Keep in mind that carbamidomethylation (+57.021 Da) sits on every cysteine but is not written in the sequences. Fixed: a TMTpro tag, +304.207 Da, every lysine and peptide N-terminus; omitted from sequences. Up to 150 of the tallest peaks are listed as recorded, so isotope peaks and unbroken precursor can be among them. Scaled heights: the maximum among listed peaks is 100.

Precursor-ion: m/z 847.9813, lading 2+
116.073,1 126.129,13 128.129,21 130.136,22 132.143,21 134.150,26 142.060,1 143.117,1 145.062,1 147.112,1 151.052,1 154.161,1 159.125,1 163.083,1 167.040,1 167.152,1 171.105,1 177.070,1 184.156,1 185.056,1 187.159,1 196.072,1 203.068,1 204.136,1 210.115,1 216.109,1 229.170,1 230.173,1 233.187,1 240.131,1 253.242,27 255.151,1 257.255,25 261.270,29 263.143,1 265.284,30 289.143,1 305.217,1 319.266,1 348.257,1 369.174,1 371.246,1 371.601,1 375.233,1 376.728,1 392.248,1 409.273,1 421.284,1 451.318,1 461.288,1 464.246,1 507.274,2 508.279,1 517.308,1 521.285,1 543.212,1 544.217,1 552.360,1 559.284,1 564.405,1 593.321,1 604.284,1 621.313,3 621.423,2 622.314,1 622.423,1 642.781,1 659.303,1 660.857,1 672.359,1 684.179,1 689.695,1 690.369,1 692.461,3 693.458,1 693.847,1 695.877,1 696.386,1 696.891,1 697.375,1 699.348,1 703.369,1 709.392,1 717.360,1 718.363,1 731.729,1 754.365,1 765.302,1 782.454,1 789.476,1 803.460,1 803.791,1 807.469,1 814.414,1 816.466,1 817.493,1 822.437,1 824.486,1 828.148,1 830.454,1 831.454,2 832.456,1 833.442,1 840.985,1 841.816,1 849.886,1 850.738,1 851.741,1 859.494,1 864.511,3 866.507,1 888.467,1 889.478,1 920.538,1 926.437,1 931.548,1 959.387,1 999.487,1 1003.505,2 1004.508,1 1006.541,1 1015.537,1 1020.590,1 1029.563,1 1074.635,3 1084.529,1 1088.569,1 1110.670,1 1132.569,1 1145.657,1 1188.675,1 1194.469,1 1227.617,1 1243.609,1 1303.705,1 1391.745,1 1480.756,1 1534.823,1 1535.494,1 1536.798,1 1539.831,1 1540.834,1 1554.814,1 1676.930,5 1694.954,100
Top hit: SDNPLGDAGLK
Match confidence: strong, 90%
PTMs: only the fixed ones
Chemical formula: C61[13C]14H125N15[15N]4O24
Error: -0.9 ppm
Matched intensity: 61%
Cleavages seen: 9 of 10
Source protein: Ribonuclease inhibitor (Rnh1, A0A061IDQ0)
Residues: 154-164
Species: Cricetulus griseus
Measured neutral mass: 1693.948 Da
Fragment ions:
451.318	y_1
564.405	y_2
621.423	y_3
692.461	y_4
864.511	y_6
1074.635	y_8
1188.675	y_9
1303.705	y_10
392.248	b_1
507.274	b_2
621.313	b_3
831.454	b_5
888.467	b_6
1003.505	b_7
789.476	y_5-H2O
604.284	b_3-NH3
814.414	b_5-NH3
1227.617	b_10-NH3
593.321	a_3
803.460	a_5
1694.954	p
126.129	reporter
128.129	reporter
130.136	reporter
132.143	reporter
134.150	reporter
508.279	b_2 M+1
622.314	b_3 M+1
622.423	y_3 M+1
693.458	y_4 M+1
832.456	b_5 M+1
1004.508	b_7 M+1

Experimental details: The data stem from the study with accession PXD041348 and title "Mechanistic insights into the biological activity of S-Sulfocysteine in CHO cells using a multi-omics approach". The sample was taken from Cricetulus griseus. Recorded for this sample: run type: fraction series; strain: CHO-K1 GS; material: cells; extract: tryptic peptides, high pH reversed-phase fraction; fraction: fraction 3. Digestion: trypsin. Measured on timsTOF Pro.